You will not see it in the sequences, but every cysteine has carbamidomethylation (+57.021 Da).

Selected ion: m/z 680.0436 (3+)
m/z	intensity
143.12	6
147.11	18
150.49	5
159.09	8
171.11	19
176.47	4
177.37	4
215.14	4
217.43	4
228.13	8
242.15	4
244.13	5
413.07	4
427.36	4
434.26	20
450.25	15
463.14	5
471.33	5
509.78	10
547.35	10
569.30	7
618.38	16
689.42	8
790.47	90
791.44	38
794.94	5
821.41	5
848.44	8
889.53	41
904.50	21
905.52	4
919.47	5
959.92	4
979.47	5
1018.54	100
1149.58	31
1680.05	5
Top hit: VAAAHPPFINMVTAAISSLK
Conf.: high, 99%
Next best: none close
Modifications: none
Monoisotopic mass: 2037.1081 Da
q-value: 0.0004
Species: Caenorhabditis elegans
Fragment matches:
143.12	6	a2
147.11	18	y1
150.49	5	?
159.09	8	?
171.11	19	b2
176.47	4	?
177.37	4	?
215.14	4	?
217.43	4	?
228.13	8	internal IN
242.15	4	b3
244.13	5	internal TAA
413.07	4	?
427.36	4	?
434.26	20	y4
450.25	15	b5
463.14	5	?
471.33	5	?
509.78	10	b10^2
547.35	10	y5
569.30	7	internal PPFIN
618.38	16	y6
689.42	8	y7
790.47	90	y8
791.44	38	?
794.94	5	y15^2
821.41	5	?
848.44	8	?
889.53	41	y9
904.50	21	b9
905.52	4	?
919.47	5	?
959.92	4	?
979.47	5	?
1018.54	100	b10
1149.58	31	b11
1680.05	5	?

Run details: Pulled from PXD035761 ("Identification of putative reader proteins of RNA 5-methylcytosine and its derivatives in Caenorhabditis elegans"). Sample source (organism): Caenorhabditis elegans. The sample: material: whole worm lysate, RNA bait pulldown; time: gravid adult; medium: NGM plates with E. coli HB101. Digested with trypsin. The spectra were recorded on Q Exactive. Fragment peaks have been charge-reduced to 1+ wherever their charge could be determined.